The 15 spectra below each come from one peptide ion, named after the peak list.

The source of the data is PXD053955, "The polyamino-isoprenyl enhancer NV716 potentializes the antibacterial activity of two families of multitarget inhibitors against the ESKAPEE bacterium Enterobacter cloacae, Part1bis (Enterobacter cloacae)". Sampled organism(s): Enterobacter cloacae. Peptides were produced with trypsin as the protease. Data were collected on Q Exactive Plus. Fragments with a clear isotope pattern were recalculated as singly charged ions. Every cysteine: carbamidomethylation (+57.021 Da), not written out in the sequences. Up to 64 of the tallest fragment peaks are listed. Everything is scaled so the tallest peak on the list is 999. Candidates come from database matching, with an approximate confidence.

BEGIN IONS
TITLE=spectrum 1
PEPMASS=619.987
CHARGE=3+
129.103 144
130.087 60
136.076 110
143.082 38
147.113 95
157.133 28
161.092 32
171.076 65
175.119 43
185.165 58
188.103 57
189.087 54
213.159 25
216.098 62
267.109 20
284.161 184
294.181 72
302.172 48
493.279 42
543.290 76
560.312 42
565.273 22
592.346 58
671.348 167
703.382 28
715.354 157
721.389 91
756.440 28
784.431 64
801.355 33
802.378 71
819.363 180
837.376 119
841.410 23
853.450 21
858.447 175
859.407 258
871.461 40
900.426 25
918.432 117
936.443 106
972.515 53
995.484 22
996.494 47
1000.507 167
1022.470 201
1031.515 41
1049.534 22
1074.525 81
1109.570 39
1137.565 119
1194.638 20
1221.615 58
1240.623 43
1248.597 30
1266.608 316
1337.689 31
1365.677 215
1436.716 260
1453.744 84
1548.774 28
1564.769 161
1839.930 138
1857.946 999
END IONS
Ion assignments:
m/z 147.113: y1 +K
m/z 294.181: y2 +F
m/z 493.279: y4 +AQ
m/z 592.346: y5 +V
m/z 721.389: y6 +E
m/z 858.447: y7 +H
m/z 1074.525: y9 +SE
m/z 543.290: b5
m/z 671.348: b6 +Q
m/z 784.431: b7 +L
m/z 871.461: b8 +S
m/z 1000.507: b9 +E
m/z 1137.565: b10 +H
m/z 1266.608: b11 +E
m/z 1365.677: b12 +V
m/z 1436.716: b13 +A
m/z 1564.769: b14 +Q
m/z 129.103: y1-H2O
m/z 130.087: y1-NH3
m/z 703.382: y6-H2O
m/z 853.450: b8-H2O
m/z 1248.597: b11-H2O
m/z 756.440: a7
m/z 972.515: a9
m/z 1109.570: a10
m/z 1337.689: a12
m/z 1857.946: parent
Leading candidate: RLSGEQLSEHEVAQFK [0.99]
Share of listed intensity explained: 58%
Protein's organism: Enterobacter cloacae

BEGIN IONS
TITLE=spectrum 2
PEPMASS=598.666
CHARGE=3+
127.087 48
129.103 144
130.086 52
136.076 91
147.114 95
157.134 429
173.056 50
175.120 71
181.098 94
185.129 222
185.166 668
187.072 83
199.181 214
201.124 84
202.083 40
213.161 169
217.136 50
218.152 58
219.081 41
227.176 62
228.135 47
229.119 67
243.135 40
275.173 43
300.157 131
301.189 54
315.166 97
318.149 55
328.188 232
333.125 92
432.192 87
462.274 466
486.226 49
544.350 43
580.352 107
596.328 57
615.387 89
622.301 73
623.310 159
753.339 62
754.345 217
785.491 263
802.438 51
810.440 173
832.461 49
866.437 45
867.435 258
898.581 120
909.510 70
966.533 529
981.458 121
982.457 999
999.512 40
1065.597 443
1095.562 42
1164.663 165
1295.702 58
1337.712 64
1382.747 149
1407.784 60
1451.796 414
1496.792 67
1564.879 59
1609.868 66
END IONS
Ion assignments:
m/z 147.114: y1 +K
m/z 580.352: y5
m/z 810.440: y7 +TE
m/z 909.510: y8 +V
m/z 966.533: y9 +G
m/z 1065.597: y10 +V
m/z 1164.663: y11 +V
m/z 1295.702: y12 +M
m/z 1382.747: y13 +S
m/z 1496.792: y14 +N
m/z 1609.868: y15 +L
m/z 185.129: b2 +AL
m/z 129.103: y1-H2O
m/z 130.086: y1-NH3
m/z 157.134: a2
m/z 315.166: LNS internal
m/z 318.149: SMV internal
m/z 333.125: NSM internal
m/z 432.192: NSMV internal
Leading candidate: ALLNSMVVGVTEGFTKK [0.99]
Share of listed intensity explained: 33%
Protein's organism: Enterobacter cloacae

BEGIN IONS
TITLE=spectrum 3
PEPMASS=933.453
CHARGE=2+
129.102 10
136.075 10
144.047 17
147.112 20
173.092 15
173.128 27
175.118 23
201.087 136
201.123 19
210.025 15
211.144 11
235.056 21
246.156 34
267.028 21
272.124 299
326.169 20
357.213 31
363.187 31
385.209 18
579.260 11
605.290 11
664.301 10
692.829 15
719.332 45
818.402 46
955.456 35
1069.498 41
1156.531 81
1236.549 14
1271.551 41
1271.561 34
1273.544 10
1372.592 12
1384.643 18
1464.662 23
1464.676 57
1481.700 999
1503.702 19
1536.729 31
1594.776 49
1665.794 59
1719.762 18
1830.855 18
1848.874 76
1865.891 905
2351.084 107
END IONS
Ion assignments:
m/z 175.118: y1 +R
m/z 246.156: y2 +A
m/z 605.290: y5 +TEE
m/z 719.332: y6 +N
m/z 818.402: y7 +V
m/z 955.456: y8 +H
m/z 1069.498: y9 +N
m/z 1156.531: y10 +S
m/z 1271.561: y11 +D
m/z 1384.643: y12 +L
m/z 692.829: y12++
m/z 1481.700: y13 +P
m/z 1594.776: y14 +L
m/z 201.087: b2 +AE
m/z 272.124: b3 +A
m/z 385.209: b4 +L
m/z 1464.676: y13-NH3
m/z 173.092: a2
m/z 357.213: a4
m/z 1865.891: parent
m/z 211.144: LP internal
m/z 326.169: PLD internal
m/z 664.301: PLDSNH internal
Leading candidate: AEALPLDSNHVNTEEAR [0.99]
Share of listed intensity explained: 82%

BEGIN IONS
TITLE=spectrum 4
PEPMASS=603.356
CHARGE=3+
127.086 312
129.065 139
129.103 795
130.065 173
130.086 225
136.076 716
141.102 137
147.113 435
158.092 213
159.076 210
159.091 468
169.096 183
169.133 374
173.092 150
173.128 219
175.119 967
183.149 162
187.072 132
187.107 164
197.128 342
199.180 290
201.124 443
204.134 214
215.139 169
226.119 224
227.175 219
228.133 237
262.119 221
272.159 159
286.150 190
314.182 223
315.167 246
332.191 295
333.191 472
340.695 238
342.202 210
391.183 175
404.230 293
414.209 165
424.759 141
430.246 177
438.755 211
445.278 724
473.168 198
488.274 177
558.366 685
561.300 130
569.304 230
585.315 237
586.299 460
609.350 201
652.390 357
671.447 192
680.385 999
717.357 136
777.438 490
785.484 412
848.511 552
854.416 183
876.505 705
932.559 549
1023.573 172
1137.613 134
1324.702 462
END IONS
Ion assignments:
m/z 147.113: y1 +K
m/z 204.134: y2 +G
m/z 332.191: y3 +Q
m/z 445.278: y4 +L
m/z 558.366: y5 +L
m/z 671.447: y6 +L
m/z 785.484: y7 +N
m/z 932.559: y8 +F
m/z 228.133: b2 +LN
m/z 609.350: b5 +RPQ
m/z 680.385: b6 +A
m/z 340.695: b6++
m/z 777.438: b7 +P
m/z 876.505: b8 +V
m/z 438.755: b8++
m/z 1023.573: b9 +F
m/z 1137.613: b10 +N
m/z 569.304: b10++
m/z 129.103: y1-H2O
m/z 130.086: y1-NH3
m/z 187.107: y2-NH3
m/z 314.182: y3-H2O
m/z 315.167: y3-NH3
m/z 430.246: b8-NH3++
m/z 652.390: a6
m/z 848.511: a8
m/z 141.102: AP-CO internal
m/z 169.096: AP internal
m/z 169.133: PV-CO internal
m/z 197.128: PV internal
m/z 199.180: LL-CO internal
m/z 226.119: PQ internal
m/z 227.175: LL internal
m/z 262.119: FN internal
Leading candidate: LNRPQAPVFNLLLQGK [0.99]
Share of listed intensity explained: 59%

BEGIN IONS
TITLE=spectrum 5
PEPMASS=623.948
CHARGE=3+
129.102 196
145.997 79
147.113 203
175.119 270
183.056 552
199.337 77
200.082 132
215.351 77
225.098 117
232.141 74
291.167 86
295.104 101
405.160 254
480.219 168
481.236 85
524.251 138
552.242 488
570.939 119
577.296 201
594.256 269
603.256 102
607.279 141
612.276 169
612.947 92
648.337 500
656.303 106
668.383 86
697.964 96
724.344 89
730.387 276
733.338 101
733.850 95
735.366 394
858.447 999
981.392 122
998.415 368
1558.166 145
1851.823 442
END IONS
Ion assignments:
m/z 147.113: y1 +K
m/z 291.167: y3 +GS
m/z 577.296: y7
m/z 648.337: y8 +A
m/z 735.366: y9 +S
m/z 733.338: y16++
m/z 405.160: b3 +CPF
m/z 998.415: b9
m/z 129.102: y1-H2O
m/z 656.303: y15-NH3++
m/z 724.344: y16-H2O++
m/z 981.392: b9-NH3
m/z 733.850: y16++ isotope
Leading candidate: CPFHQGGVDHSAGAGTGSK [0.90]
Share of listed intensity explained: 34%

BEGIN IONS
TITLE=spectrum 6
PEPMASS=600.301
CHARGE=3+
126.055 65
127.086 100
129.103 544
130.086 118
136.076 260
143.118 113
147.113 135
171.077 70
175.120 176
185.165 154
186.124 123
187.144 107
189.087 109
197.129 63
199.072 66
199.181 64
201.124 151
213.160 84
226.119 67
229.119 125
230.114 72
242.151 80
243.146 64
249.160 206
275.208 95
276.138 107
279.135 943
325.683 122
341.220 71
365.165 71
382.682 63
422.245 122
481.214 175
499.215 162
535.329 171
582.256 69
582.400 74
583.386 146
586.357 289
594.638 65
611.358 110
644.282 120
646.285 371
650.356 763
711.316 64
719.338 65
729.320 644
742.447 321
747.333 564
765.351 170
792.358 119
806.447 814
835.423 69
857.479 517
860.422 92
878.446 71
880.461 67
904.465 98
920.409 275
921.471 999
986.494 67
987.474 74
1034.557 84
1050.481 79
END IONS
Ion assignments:
m/z 147.113: y1 +K
m/z 275.208: y2 +K
m/z 422.245: y3 +M(+15.99)
m/z 535.329: y4 +L
m/z 650.356: y5 +D
m/z 325.683: y5++
m/z 806.447: y7 +GV
m/z 921.471: y8 +D
m/z 1034.557: y9 +L
m/z 835.423: y15++
m/z 765.351: b7
m/z 1050.481: b10 +LDG
m/z 129.103: y1-H2O
m/z 130.086: y1-NH3
m/z 586.357: y5-CH4SO
m/z 742.447: y7-CH4SO
m/z 857.479: y8-CH4SO
m/z 904.465: y8-NH3
m/z 199.072: b2-H2O
m/z 499.215: b5-H2O
m/z 646.285: b6-H2O
m/z 747.333: b7-H2O
m/z 860.422: b8-H2O
m/z 189.087: a2
m/z 594.638: parent-NH3+++
m/z 186.124: GK internal
m/z 201.124: LD-CO internal
m/z 229.119: LD internal
m/z 276.138: M(+15.99)K internal
Leading candidate: ESGKDFTLDGVDLM(+15.99)KK [0.99]
Share of listed intensity explained: 60%

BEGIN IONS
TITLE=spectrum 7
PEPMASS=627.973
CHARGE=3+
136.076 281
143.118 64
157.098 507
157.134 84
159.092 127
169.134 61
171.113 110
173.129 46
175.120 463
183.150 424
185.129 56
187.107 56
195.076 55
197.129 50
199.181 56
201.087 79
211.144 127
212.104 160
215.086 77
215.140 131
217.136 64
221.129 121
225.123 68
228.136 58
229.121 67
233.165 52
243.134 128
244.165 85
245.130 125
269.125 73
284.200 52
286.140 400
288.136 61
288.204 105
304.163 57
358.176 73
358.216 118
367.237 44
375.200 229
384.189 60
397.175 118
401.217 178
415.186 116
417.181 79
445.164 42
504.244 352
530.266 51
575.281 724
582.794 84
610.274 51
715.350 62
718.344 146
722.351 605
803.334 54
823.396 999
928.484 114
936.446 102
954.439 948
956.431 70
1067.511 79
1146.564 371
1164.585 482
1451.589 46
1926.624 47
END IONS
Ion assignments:
m/z 175.120: y1 +R
m/z 304.163: y2 +E
m/z 375.200: y3 +A
m/z 504.244: y4 +E
m/z 575.281: y5 +A
m/z 722.351: y6 +F
m/z 823.396: y7 +T
m/z 954.439: y8 +M
m/z 1067.511: y9 +I
m/z 1164.585: y10 +P
m/z 582.794: y10++
m/z 157.098: b2 +GV
m/z 286.140: b3 +E
m/z 718.344: b7
m/z 928.484: b9 +PI
m/z 358.176: y3-NH3
m/z 1146.564: y10-H2O
m/z 143.118: LG-CO internal
m/z 171.113: LG internal
m/z 183.150: PI-CO internal
m/z 201.087: AE internal
m/z 211.144: PI internal
m/z 215.140: EL-CO internal
m/z 217.136: FP-CO internal
m/z 225.123: EL-H2O internal
m/z 229.121: VE internal
m/z 243.134: EL internal
m/z 245.130: FP internal
m/z 358.216: FPI internal
m/z 415.186: ELGD internal
m/z 417.181: GDFP internal
Leading candidate: GVELGDFPIMTFAEAER [0.99]
Share of listed intensity explained: 76%

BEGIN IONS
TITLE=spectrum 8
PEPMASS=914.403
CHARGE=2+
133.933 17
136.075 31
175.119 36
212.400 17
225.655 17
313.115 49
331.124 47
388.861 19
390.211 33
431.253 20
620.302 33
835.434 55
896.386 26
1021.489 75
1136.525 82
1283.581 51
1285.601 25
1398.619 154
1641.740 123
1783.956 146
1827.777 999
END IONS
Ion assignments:
m/z 175.119: y1 +R
m/z 390.211: y3 +NT
m/z 620.302: y5 +TE
m/z 835.434: y7 +SK
m/z 1021.489: y9 +DA
m/z 1136.525: y10 +D
m/z 1283.581: y11 +F
m/z 1398.619: y12 +D
m/z 1641.740: y15 +GSV
m/z 331.124: b4
m/z 313.115: b4-H2O
Leading candidate: ADGSVDFDDASKTENTR [0.99]
Share of listed intensity explained: 36%
Protein's organism: Enterobacter cloacae

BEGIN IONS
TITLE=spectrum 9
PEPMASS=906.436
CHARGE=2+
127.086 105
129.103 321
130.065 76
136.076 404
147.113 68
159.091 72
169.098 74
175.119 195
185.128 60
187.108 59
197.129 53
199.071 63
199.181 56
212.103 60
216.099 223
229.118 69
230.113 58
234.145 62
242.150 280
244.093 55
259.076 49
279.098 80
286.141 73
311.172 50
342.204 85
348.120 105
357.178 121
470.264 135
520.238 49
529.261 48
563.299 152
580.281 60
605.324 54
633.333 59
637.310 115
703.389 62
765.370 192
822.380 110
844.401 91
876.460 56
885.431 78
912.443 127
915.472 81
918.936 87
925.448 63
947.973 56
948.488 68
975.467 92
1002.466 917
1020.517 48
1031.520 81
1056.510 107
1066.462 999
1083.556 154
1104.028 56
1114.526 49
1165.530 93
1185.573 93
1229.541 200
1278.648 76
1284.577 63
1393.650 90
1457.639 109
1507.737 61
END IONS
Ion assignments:
m/z 175.119: y1 +R
m/z 563.299: y4 +QPY
m/z 765.370: y6 +SD
m/z 822.380: y7 +G
m/z 1066.462: y9 +PM(+15.99)
m/z 1229.541: y10 +Y
m/z 1457.639: y12 +DL
m/z 242.150: b3 +GAL
m/z 470.264: b5 +LD
m/z 1002.466: y9-CH4SO
m/z 1165.530: y10-CH4SO
m/z 1393.650: y12-CH4SO
m/z 1185.573: b12-CH4SO
m/z 342.204: LLD internal
m/z 136.076: Imm-Y
Leading candidate: GALLDLYPM(+15.99)GSDQPYR [0.99]
Share of listed intensity explained: 51%

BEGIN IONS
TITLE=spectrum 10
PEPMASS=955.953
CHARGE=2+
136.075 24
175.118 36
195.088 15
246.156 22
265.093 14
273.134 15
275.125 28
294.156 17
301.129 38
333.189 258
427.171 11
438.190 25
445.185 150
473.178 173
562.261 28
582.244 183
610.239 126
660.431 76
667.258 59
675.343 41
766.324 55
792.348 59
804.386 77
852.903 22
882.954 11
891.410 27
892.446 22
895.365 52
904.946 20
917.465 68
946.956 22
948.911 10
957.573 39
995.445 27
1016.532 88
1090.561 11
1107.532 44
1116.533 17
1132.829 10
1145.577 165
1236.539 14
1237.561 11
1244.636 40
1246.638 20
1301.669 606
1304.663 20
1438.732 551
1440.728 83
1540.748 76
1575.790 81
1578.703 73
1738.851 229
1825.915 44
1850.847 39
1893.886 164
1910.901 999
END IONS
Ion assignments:
m/z 175.118: y1 +R
m/z 333.189: y3 +GT
m/z 562.261: y5 +ND
m/z 675.343: y6 +I
m/z 804.386: y7 +E
m/z 917.465: y8 +I
m/z 1016.532: y9 +V
m/z 1145.577: y10 +E
m/z 1244.636: y11 +V
m/z 1301.669: y12 +G
m/z 1438.732: y13 +H
m/z 1575.790: y14 +H
m/z 1738.851: y15 +Y
m/z 473.178: b4
m/z 610.239: b5 +H
m/z 667.258: b6 +G
m/z 766.324: b7 +V
m/z 895.365: b8 +E
m/z 1107.532: b10 +VI
m/z 1578.703: b14
m/z 445.185: a4
m/z 582.244: a5
m/z 946.956: parent-H2O++
m/z 1910.901: parent
m/z 195.088: HG internal
m/z 273.134: YH-CO internal
m/z 275.125: HH internal
m/z 294.156: HGV internal
m/z 301.129: YH internal
m/z 438.190: YHH internal
m/z 136.075: Imm-Y
Leading candidate: GDYHHGVEVIEINDGTR [0.99]
Share of listed intensity explained: 83%

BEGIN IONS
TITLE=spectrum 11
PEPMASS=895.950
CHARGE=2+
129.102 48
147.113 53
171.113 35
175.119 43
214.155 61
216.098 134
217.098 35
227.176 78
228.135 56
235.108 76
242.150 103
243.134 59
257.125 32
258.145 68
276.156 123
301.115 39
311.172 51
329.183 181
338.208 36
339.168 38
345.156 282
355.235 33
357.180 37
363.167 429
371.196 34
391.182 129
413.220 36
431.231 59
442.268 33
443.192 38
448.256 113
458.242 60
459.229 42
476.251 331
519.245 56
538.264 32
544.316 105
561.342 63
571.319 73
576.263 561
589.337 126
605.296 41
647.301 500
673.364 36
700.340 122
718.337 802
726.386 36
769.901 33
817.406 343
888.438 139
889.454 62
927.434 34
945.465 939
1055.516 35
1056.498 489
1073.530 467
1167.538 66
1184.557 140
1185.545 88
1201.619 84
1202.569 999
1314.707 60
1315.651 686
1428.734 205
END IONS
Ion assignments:
m/z 147.113: y1 +K
m/z 276.156: y2 +E
m/z 391.182: y3 +D
m/z 519.245: y4 +Q
m/z 576.263: y5 +G
m/z 647.301: y6 +A
m/z 718.337: y7 +A
m/z 817.406: y8 +V
m/z 888.438: y9 +A
m/z 945.465: y10 +G
m/z 1202.569: y12 +EQ
m/z 1315.651: y13 +L
m/z 1428.734: y14 +L
m/z 235.108: b2 +FS
m/z 363.167: b3 +Q
m/z 476.251: b4 +L
m/z 589.337: b5 +L
m/z 129.102: y1-H2O
m/z 258.145: y2-H2O
m/z 1184.557: y12-H2O
m/z 1185.545: y12-NH3
m/z 769.901: y15-H2O++
m/z 217.098: b2-H2O
m/z 345.156: b3-H2O
m/z 458.242: b4-H2O
m/z 459.229: b4-NH3
m/z 571.319: b5-H2O
m/z 448.256: a4
m/z 561.342: a5
m/z 171.113: AV internal
m/z 214.155: QL-CO internal
m/z 216.098: SQ internal
m/z 227.176: LL internal
m/z 228.135: GAV internal
m/z 242.150: QL internal
m/z 243.134: LE internal
m/z 257.125: QGA internal
m/z 301.115: GQD internal
m/z 311.172: SQL-H2O internal
m/z 329.183: SQL internal
m/z 355.235: QLL internal
m/z 371.196: LEQ internal
m/z 442.268: SQLL internal
m/z 889.454: y9 isotope
Leading candidate: FSQLLEQGAVAAGQDEK [0.99]
Share of listed intensity explained: 82%

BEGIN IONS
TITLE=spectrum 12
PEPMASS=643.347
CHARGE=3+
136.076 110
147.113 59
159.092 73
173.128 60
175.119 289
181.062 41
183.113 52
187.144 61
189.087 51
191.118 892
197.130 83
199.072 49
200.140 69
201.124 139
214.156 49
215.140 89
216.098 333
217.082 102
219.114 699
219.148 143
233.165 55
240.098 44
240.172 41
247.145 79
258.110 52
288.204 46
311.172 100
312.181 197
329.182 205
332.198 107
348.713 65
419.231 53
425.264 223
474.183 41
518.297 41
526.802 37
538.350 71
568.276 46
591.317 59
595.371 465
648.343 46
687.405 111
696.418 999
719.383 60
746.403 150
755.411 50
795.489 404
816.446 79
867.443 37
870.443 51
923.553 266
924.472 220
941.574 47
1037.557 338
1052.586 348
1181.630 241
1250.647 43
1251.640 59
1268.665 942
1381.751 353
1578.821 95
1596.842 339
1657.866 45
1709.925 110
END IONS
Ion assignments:
m/z 175.119: y1 +R
m/z 312.181: y2 +H
m/z 425.264: y3 +L
m/z 538.350: y4 +L
m/z 595.371: y5 +G
m/z 696.418: y6 +T
m/z 348.713: y6++
m/z 795.489: y7 +V
m/z 923.553: y8 +Q
m/z 1052.586: y9 +E
m/z 526.802: y9++
m/z 1181.630: y10 +E
m/z 591.317: y10++
m/z 1268.665: y11 +S
m/z 1381.751: y12 +L
m/z 755.411: y13++ +Q
m/z 1596.842: y14 +S
m/z 1709.925: y15 +L
m/z 219.114: b2 +AF
m/z 332.198: b3 +L
m/z 419.231: b4 +S
m/z 1250.647: y11-H2O
m/z 1251.640: y11-NH3
m/z 746.403: y13-H2O++
m/z 1578.821: y14-H2O
m/z 191.118: a2
m/z 173.128: LS-CO internal
m/z 183.113: LS-H2O internal
m/z 189.087: SE-CO internal
m/z 199.072: SE-H2O internal
m/z 201.124: LS internal
m/z 216.098: SQ internal
m/z 217.082: SE internal
m/z 240.098: EQ-H2O internal
m/z 258.110: EQ internal
m/z 311.172: LSQ-H2O internal
m/z 329.182: LSQ internal
m/z 474.183: SEEQ internal
Leading candidate: AFLSQLSEEQVTGLLHR [0.99]
Share of listed intensity explained: 81%

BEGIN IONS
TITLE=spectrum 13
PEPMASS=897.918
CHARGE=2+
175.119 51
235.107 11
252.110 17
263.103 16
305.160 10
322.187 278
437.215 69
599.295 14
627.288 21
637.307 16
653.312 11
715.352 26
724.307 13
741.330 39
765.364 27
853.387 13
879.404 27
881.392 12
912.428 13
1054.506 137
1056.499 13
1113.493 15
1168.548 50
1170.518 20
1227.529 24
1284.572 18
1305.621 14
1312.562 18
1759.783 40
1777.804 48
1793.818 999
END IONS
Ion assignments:
m/z 175.119: y1 +R
m/z 715.352: y6
m/z 1054.506: y9 +PQN
m/z 1168.548: y10 +N
m/z 653.312: y11++ +H
m/z 263.103: b2 +DF
m/z 627.288: b5 +LNH
m/z 741.330: b6 +N
m/z 724.307: b6-NH3
m/z 235.107: a2
m/z 599.295: a5
Leading candidate: DFLNHNPQNPAWADR [0.90]
Share of listed intensity explained: 19%

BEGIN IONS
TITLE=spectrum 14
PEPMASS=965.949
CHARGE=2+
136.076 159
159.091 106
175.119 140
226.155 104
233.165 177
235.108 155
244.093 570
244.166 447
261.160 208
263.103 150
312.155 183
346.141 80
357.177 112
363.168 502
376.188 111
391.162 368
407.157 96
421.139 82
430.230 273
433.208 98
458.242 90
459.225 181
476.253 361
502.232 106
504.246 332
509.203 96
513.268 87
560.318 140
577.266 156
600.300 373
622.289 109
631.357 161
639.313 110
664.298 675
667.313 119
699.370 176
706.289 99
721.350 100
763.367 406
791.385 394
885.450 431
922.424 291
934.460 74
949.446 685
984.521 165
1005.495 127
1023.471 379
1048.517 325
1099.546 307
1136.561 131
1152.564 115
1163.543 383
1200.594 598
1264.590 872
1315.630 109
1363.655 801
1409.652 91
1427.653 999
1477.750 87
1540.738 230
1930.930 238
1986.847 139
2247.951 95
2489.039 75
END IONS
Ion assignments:
m/z 244.166: y2 +PK
m/z 430.230: y4 +GE
m/z 577.266: y5 +M(+15.99)
m/z 664.298: y6 +S
m/z 763.367: y7 +V
m/z 949.446: y8 +W
m/z 1048.517: y9 +V
m/z 1163.543: y10 +D
m/z 1264.590: y11 +T
m/z 1427.653: y12 +Y
m/z 1540.738: y13 +L
m/z 244.093: b3 +GAD
m/z 391.162: b4 +F
m/z 504.246: b5 +L
m/z 667.313: b6 +Y
m/z 226.155: y2-H2O
m/z 513.268: y5-CH4SO
m/z 600.300: y6-CH4SO
m/z 699.370: y7-CH4SO
m/z 885.450: y8-CH4SO
m/z 984.521: y9-CH4SO
m/z 1099.546: y10-CH4SO
m/z 1200.594: y11-CH4SO
m/z 1363.655: y12-CH4SO
m/z 1409.652: y12-H2O
m/z 363.168: a4
m/z 476.253: a5
m/z 639.313: a6
m/z 233.165: FL-CO internal
m/z 235.108: DF-CO internal
m/z 261.160: FL internal
m/z 263.103: DF internal
m/z 376.188: DFL internal
m/z 421.139: SM(+15.99)GE internal
m/z 502.232: TDVW internal
m/z 136.076: Imm-Y
m/z 159.091: Imm-W
Leading candidate: GADFLYTDVWVSM(+15.99)GEPK [0.99]
Share of listed intensity explained: 76%

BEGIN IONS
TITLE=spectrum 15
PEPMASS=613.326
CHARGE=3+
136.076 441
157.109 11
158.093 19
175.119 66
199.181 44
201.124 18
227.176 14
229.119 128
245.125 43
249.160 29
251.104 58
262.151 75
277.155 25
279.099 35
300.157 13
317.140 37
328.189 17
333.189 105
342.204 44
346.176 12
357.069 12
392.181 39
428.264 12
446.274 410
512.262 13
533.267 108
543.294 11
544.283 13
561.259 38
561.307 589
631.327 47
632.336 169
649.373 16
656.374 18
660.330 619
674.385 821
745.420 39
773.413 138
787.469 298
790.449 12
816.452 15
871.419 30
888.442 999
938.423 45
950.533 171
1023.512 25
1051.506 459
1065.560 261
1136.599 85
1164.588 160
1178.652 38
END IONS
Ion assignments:
m/z 175.119: y1 +R
m/z 262.151: y2 +S
m/z 333.189: y3 +A
m/z 446.274: y4 +L
m/z 674.385: y6 +ID
m/z 787.469: y7 +L
m/z 950.533: y8 +Y
m/z 1065.560: y9 +D
m/z 1178.652: y10 +I
m/z 317.140: b2 +RC
m/z 561.259: b4 +PF
m/z 660.330: b5 +V
m/z 773.413: b6 +I
m/z 888.442: b7 +D
m/z 1051.506: b8 +Y
m/z 1164.588: b9 +L
m/z 157.109: y1-H2O
m/z 158.093: y1-NH3
m/z 245.125: y2-NH3
m/z 428.264: y4-H2O
m/z 543.294: y5-H2O
m/z 656.374: y6-H2O
m/z 871.419: b7-NH3
m/z 533.267: a4
m/z 632.336: a5
m/z 745.420: a6
m/z 1023.512: a8
m/z 1136.599: a9
m/z 199.181: LI-CO internal
m/z 201.124: ID-CO internal
m/z 227.176: LI internal
m/z 229.119: ID internal
m/z 249.160: YL-CO internal
m/z 251.104: DY-CO internal
m/z 277.155: YL internal
m/z 279.099: DY internal
m/z 300.157: DLA internal
m/z 328.189: VID internal
m/z 342.204: LID internal
m/z 392.181: IDY internal
m/z 136.076: Imm-Y
Leading candidate: RCPFVIDYLIDLASR [0.99]
Share of listed intensity explained: 89%